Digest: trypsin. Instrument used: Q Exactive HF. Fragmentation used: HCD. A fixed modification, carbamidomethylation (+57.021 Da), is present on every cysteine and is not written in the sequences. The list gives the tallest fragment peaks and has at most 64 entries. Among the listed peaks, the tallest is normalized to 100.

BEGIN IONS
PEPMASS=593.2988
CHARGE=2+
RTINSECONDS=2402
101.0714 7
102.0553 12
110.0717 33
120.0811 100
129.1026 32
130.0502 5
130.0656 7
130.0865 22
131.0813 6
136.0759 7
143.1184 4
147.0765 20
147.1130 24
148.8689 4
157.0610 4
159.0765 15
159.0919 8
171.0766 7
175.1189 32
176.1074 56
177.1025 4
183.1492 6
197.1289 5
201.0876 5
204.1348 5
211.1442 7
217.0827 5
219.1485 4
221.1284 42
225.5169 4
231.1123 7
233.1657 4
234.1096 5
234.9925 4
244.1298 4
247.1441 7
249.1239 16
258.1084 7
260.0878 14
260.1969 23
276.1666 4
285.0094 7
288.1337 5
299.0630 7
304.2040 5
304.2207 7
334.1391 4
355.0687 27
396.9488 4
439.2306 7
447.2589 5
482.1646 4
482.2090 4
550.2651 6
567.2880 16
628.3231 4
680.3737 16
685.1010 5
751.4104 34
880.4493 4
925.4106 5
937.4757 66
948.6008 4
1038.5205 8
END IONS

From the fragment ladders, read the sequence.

The precursor ion at m/z 593.2988 carries charge 2+, so its neutral mass is 1184.583 Da.

y series, read from the C-terminus, beginning at water plus a proton (19.018):
y1 175.1189: +156.1011 = R
y2 276.1666: +101.0477 = T
y3 439.2306: +163.0640 = Y
y4 567.2880: +128.0574 = Q
y5 680.3737: +113.0857 = L/I
y6 751.4104: +71.0367 = A
y7 880.4493: +129.0389 = E
y8 937.4757: +57.0264 = G
y9 1038.5205: +101.0448 = T
Gap from the last y ion to MH+: 147.07 = F

FTGEALQYTR, calculated mass 1184.583 Da, is the peptide that was matched. The ladders do not distinguish L from I.

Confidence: secure, 99%
Assigned peaks:
mz,ion
175.1189,y1
276.1666,y2
439.2306,y3
567.2880,y4
680.3737,y5
751.4104,y6
880.4493,y7
937.4757,y8
1038.5205,y9
249.1239,b2
550.2651,y4-NH3
231.1123,b2-H2O
288.1337,b3-H2O
221.1284,a2
131.0813,int TG-CO
159.0765,int TG
201.0876,int EA
258.1084,int GEA
101.0714,Imm-Q
102.0553,Imm-E
120.0811,Imm-F
136.0759,Imm-Y